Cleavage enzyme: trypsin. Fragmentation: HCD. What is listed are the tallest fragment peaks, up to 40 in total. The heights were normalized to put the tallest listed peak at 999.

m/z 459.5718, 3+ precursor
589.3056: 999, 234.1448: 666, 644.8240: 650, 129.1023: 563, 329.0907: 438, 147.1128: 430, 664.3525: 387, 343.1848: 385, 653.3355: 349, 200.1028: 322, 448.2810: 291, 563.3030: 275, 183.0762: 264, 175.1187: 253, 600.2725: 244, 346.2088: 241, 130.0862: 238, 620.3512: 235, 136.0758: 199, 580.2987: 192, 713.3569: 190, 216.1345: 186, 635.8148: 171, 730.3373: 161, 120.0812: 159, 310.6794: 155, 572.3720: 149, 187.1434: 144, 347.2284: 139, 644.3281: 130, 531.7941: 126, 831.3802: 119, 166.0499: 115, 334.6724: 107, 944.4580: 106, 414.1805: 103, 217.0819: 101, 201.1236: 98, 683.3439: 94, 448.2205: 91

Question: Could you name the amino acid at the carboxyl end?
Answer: The residue is lysine (K).

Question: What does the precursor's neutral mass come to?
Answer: A neutral mass of 1375.694 Da follows from (m/z − 1.00728) × 3.

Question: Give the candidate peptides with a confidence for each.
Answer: AQDRELTDTISK (prob. 0.99)

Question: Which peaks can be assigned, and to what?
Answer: y1 = 147.11; y2 = 234.14; y3 = 347.23; y4 = 448.28; y5 = 563.30; y6 = 664.35; y9^2 = 531.79; y10^2 = 589.31; y11^2 = 653.34; b2 = 200.10; b5 = 600.27; b6 = 713.36; y1-18 = 129.10; y1-17 = 130.09; y2-18 = 216.13; y10-18^2 = 580.30; y11-18^2 = 644.33; y11-17^2 = 644.82; b2-17 = 183.08; internal-IS = 201.12; internal-TD = 217.08

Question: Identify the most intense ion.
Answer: m/z 589.3056 represents y10^2, namely the last 10 residues (DRELTDTISK), charge 2+.

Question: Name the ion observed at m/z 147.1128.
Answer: That peak, m/z 147.1128, is y1: the last residue (K), charge 1+.